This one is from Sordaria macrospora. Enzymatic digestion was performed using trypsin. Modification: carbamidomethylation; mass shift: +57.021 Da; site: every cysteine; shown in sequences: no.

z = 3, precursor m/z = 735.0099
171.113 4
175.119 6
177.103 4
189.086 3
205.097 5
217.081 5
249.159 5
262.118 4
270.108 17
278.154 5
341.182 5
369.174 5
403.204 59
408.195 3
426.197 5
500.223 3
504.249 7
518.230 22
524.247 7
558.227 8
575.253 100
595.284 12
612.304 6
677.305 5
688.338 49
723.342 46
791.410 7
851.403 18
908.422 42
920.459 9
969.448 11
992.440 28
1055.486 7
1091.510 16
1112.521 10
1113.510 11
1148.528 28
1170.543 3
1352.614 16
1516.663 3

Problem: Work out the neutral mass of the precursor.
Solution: Subtract 1.00728 from the m/z and multiply the result by 3: 2202.008 Da.

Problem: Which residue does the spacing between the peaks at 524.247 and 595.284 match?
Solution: The match is alanine (A): gap 71.037, residue mass 71.037.

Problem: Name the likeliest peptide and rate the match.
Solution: SEVAHAQPGDVGFGYIGN(deam)GGNR (confidence 98%)

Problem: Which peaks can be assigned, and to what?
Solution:
| m/z | ion |
|---|---|
| 175.12 | y(1) |
| 403.20 | y(4) |
| 518.23 | y(5) |
| 575.25 | y(6) |
| 688.34 | y(7) |
| 851.40 | y(8) |
| 426.20 | y(8) 2+ |
| 908.42 | y(9) |
| 1055.49 | y(10) |
| 1112.52 | y(11) |
| 217.08 | b(2) |
| 524.25 | b(5) |
| 595.28 | b(6) |
| 723.34 | b(7) |
| 992.44 | b(10) |
| 1091.51 | b(11) |
| 1148.53 | b(12) |
| 1352.61 | b(14) |
| 558.23 | y(6)-NH3 |
| 369.17 | b(4)-H2O |
| 189.09 | a(2) |
| 171.11 | internal-VA |
| 177.10 | internal-GF-CO |
| 205.10 | internal-GF |
| 262.12 | internal-GFG |
| 270.11 | internal-PGD |

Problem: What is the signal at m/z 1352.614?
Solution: The signal at m/z 1352.614 is annotated b(14): the first 14 residues (SEVAHAQPGDVGFG), charge 1+.